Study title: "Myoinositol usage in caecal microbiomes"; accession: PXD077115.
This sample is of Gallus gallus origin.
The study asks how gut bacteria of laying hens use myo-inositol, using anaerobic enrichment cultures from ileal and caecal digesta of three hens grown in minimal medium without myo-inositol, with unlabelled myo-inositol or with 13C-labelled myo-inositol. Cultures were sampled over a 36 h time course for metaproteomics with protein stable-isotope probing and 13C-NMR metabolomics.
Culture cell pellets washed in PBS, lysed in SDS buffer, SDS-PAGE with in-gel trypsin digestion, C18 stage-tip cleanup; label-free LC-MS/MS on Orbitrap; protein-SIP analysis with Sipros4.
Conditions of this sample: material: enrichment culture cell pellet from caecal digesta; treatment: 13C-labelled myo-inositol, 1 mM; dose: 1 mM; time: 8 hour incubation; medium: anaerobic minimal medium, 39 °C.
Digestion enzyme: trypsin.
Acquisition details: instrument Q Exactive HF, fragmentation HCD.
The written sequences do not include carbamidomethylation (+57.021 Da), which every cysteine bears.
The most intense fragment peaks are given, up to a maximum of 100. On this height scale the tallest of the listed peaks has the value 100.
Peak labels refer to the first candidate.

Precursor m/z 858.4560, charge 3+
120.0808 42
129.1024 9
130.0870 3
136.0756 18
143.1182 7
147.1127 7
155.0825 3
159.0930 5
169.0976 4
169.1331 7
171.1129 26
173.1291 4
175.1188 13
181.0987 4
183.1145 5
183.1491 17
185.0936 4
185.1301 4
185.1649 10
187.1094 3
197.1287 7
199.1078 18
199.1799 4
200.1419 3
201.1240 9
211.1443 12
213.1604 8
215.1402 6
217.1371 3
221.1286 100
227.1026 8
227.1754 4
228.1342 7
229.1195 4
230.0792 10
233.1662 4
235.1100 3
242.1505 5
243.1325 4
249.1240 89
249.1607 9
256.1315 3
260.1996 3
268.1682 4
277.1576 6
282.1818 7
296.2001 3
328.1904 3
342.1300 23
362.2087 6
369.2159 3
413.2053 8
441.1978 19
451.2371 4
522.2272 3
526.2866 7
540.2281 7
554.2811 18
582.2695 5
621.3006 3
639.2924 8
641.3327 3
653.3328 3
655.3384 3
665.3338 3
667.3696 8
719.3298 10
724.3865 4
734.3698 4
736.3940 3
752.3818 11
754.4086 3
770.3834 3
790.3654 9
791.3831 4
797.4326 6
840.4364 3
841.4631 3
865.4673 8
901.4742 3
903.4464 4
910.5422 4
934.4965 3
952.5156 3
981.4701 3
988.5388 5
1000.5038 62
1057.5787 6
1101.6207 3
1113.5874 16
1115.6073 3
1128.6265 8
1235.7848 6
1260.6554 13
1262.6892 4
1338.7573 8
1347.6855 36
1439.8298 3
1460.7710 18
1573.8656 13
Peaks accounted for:
m/z 175.1188: y1 +R
m/z 451.2371: y3 +FE
m/z 582.2695: y4 +M
m/z 719.3298: y5 +H
m/z 790.3654: y6 +A
m/z 903.4464: y7 +L
m/z 1260.6554: y10 +FLP
m/z 1347.6855: y11 +S
m/z 249.1240: b2 +TF
m/z 362.2087: b3 +I
m/z 1000.5038: b9
m/z 1113.5874: b10 +L
m/z 1460.7710: b13 +ISF
m/z 1573.8656: b14 +L
m/z 665.3338: y11-18^2+
m/z 221.1286: a2
m/z 171.1129: int(PT-28)
m/z 173.1291: int(IS-28)
m/z 181.0987: int(PT-18)
m/z 183.1145: int(IS-18)
m/z 183.1491: int(IP-28)
m/z 185.1301: int(LA)
m/z 185.1649: int(VL-28)
m/z 199.1078: int(PT)
m/z 199.1799: int(LI-28)
m/z 201.1240: int(IS)
m/z 211.1443: int(IP)
m/z 213.1604: int(VL)
m/z 227.1026: int(PE)
m/z 227.1754: int(LI)
m/z 235.1100: int(SF)
m/z 282.1818: int(PLA)
m/z 342.1300: int(PED)
m/z 441.1978: int(PEDV)
m/z 540.2281: int(PTPED)
m/z 554.2811: int(PEDVL)
m/z 667.3696: int(PEDVLI)
m/z 120.0808: Imm-F
Sequence: TFIPTPEDVLISFLPLAHMFER
P(correct): 0.99
Close rivals: nothing close
Modified residues: none; Matched intensity: 68%; Bond coverage: 14 of 21; Source protein: Long-chain-fatty-acid--CoA ligase (ACSL1, A0A8V0XMJ6); Protein's organism: Gallus gallus